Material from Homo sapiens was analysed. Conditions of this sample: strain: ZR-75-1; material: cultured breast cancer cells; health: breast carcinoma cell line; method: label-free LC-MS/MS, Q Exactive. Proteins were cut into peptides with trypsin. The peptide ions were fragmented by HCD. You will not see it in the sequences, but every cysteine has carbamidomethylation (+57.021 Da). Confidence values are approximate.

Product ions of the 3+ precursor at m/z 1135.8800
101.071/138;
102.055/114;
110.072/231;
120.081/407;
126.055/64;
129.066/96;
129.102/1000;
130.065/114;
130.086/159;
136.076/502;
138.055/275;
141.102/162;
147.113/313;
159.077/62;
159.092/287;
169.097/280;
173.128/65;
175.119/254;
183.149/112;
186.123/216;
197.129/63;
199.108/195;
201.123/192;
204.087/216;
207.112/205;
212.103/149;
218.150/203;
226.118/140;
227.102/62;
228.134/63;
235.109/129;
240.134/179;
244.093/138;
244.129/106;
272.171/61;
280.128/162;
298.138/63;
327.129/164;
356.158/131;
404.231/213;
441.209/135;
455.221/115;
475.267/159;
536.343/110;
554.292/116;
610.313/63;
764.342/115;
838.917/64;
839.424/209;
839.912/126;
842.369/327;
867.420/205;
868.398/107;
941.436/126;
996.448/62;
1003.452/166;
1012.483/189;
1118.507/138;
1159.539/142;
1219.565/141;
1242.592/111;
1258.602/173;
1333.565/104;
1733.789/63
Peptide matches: {"[+42.0106]-CLAENAGDVAFVKDVTVLQNTDGNNNEAWAK": 0.60, "anything else": 0.40}
Precursor neutral mass: 3404.618 Da
Identified fragments:
101.071	imm Q
102.055	imm E
120.081	imm F
129.102	y(1)-H2O
130.086	y(1)-NH3
147.113	y(1)
159.092	imm W
201.123	y(2)-NH3
218.150	y(2)
244.093	int(AGD)
404.231	y(3)
475.267	y(4)
1003.452	y(9)
1118.507	y(10)
1258.602	y(23)-NH3^2
1333.565	y(12)